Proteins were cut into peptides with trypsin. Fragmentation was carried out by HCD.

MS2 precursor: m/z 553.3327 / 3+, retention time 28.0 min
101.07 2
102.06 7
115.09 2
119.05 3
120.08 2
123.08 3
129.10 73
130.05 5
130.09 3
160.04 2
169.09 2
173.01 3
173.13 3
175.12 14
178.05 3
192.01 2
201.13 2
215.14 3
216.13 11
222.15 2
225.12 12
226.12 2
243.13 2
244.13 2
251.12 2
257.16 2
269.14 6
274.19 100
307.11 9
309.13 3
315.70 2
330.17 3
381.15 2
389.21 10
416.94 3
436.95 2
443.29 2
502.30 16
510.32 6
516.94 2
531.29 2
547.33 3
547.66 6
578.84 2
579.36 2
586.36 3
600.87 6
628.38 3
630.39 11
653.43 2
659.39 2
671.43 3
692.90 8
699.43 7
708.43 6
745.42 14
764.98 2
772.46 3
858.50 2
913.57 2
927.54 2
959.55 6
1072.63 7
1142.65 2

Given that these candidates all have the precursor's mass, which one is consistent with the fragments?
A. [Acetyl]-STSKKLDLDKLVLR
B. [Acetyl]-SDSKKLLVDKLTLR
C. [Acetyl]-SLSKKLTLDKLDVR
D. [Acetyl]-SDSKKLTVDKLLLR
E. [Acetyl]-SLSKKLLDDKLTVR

Candidate C, [Acetyl]-SLSKKLTLDKLDVR. For the b and y ions, the match counts are 3 for A, 4 for B, 21 for C, 3 for D and 14 for E.

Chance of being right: 0.99
Annotated peaks:
274.19	y2
502.30	y4
175.12	y1
745.42	y6
225.12	b2-H2O
630.39	y5
216.13	int(SK)
389.21	y3
692.90	b12²⁺
1072.63	y9
699.43	b6
102.06	a1
510.32	y13³⁺
708.43	y12²⁺
600.87	y10²⁺
959.55	y8
547.66	precursor-NH3³⁺
130.05	b1
547.33	precursor-H2O³⁺
330.17	b3
215.14	a2
586.36	b5
315.70	y5²⁺
858.50	y7
244.13	int(DK)
243.13	b2
764.98	y13²⁺
578.84	b10²⁺
913.57	b8
257.16	y2-NH3